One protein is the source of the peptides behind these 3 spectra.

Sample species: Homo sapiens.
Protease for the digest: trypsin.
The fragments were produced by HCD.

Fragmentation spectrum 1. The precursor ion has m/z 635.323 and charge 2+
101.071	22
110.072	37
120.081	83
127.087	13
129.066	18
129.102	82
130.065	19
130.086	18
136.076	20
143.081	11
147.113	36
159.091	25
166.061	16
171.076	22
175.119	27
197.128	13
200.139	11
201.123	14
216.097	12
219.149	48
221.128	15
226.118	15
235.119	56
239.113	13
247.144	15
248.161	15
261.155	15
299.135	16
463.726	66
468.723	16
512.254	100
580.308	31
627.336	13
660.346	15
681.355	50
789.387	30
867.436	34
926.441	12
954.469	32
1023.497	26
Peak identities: 147.113 y1 +K, 261.155 y2 +N, 660.346 y5 +VNW, 789.387 y6 +E, 926.441 y7 +H, 463.726 y7++, 1023.497 y8 +P, 512.254 y8++, 247.144 b2 +VF, 129.102 y1-H2O, 130.086 y1-NH3, 219.149 a2, 235.119 int. PH, 110.072 H immonium, 120.081 F immonium, 159.091 W immonium
Best hit: VFPHEVNWNK (high, 99%)

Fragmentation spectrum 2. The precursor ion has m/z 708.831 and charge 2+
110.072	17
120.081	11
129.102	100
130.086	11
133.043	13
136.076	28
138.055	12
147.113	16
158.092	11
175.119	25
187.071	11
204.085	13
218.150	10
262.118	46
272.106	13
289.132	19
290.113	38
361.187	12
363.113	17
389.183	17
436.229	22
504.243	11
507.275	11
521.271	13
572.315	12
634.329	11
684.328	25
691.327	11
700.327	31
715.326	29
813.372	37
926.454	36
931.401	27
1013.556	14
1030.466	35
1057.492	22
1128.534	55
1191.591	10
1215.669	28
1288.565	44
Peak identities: 175.119 y1 +R, 521.271 y5, 684.328 y6 +Y, 813.372 y7 +E, 926.454 y8 +L, 1057.492 y9 +M, 1128.534 y10 +A, 1288.565 y11 +C[Carbamidomethyl], 289.132 b2 +KC[Carbamidomethyl], 158.092 y1-NH3, 504.243 y5-NH3, 272.106 b2-NH3, 715.326 b6-H2O, 700.327 precursor-NH3++, 363.113 int. C[Carbamidomethyl]AM, 133.043 C(cam) immonium, 136.076 Y immonium
Best hit: KC[Carbamidomethyl]AMLEYTTGSR (fairly high, 90%)

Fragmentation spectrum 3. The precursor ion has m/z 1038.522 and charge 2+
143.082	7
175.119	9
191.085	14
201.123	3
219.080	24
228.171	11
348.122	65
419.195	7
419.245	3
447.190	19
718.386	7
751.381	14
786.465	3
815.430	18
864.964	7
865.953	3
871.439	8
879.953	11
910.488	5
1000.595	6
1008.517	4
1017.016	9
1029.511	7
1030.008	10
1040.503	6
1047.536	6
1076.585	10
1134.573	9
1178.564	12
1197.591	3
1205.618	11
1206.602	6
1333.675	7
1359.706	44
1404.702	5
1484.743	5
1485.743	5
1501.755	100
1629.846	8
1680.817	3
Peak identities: 175.119 y1 +R, 419.245 y3 +LM, 910.488 y7, 1047.536 y8 +H, 1134.573 y9 +S, 1205.618 y10 +A, 1333.675 y11 +Q, 1404.702 y12 +A, 1501.755 y13 +P, 751.381 y13++, 1629.846 y14 +K, 815.430 y14++, 864.964 y15++ +V, 219.080 b2 +SM, 348.122 b3 +E, 447.190 b4 +V, 871.439 b8, 1029.511 b10 +AS, 1484.743 y13-NH3, 191.085 a2, 419.195 a4, 1030.008 precursor-NH3++, 228.171 int. VK, 1485.743 y13-NH3 isotope
Best hit: SMEVKPAQASHTNYLLMR (high, 99%)

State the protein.
General transcription factor 3C polypeptide 1 (GTF3C1, Q12789).